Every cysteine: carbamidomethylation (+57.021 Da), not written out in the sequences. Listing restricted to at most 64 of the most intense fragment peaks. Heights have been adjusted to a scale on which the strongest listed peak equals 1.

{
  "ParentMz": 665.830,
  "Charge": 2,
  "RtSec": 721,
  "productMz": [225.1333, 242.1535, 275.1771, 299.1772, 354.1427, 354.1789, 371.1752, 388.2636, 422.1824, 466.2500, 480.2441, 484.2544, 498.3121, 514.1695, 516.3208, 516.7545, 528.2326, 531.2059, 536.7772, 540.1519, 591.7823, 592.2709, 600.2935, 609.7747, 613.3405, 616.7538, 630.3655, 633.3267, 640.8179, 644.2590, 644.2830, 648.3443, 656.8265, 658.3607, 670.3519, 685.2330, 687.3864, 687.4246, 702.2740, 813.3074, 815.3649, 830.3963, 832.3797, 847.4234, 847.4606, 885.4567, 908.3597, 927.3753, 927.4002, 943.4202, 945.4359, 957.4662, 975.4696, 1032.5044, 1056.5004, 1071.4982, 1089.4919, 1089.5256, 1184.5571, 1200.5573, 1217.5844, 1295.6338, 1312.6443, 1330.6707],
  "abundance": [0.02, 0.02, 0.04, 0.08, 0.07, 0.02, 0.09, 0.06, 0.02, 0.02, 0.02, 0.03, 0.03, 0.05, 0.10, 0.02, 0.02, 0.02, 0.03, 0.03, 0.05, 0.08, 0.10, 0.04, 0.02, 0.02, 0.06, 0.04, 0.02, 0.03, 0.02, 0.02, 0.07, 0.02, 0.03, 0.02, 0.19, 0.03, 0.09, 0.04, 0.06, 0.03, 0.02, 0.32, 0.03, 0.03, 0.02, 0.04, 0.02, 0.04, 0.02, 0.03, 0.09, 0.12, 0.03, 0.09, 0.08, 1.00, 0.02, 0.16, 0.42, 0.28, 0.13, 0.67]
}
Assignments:
242.1535 → b2
275.1771 → y3
299.1772 → b3
371.1752 → internal QGGQ
388.2636 → y4
466.2500 → b5-H2O
484.2544 → b5
516.3208 → y5
516.7545 → y10²⁺
613.3405 → y6-NH3
630.3655 → y6
644.2830 → b6
656.8265 → precursor-H2O²⁺
670.3519 → y7-NH3
687.3864 → y7
815.3649 → b8
830.3963 → y8-NH3
847.4234 → y8
943.4202 → b9
975.4696 → y9
1032.5044 → y10
1056.5004 → b10
1089.5256 → y11
1184.5571 → b12
1200.5573 → y12-NH3
1217.5844 → y12
1330.6707 → precursor
Top hit: IQGGQCGNQIGAK (prob. 0.99)
Molecular formula: C53H91N19O19S; Bond coverage: 11 of 12; Order taken from the database: G11-A12

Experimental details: The sample was sourced from Arabidopsis thaliana. The sample: material: seedlings; time: 10 days; extract: anti-GFP immunoprecipitation. Enzymatic digestion was performed using trypsin. Instrument = timsTOF Pro; fragmentation = CID.